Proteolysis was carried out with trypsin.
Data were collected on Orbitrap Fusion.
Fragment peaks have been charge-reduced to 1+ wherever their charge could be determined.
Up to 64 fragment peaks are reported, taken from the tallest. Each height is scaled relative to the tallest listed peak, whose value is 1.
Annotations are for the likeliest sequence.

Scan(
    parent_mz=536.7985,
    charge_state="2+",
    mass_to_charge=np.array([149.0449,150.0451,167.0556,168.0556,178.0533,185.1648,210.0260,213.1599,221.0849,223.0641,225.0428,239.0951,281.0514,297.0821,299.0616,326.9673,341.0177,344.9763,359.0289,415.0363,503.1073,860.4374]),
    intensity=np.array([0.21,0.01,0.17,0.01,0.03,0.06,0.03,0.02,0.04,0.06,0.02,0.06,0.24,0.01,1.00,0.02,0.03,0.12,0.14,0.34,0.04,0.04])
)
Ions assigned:
- y7, 860.4374
- b2, 213.1599
- a2, 185.1648
Candidates, best first:
1. IVENLDELK: 60%
2. anything else: 40%
Observed mass: 1071.582 Da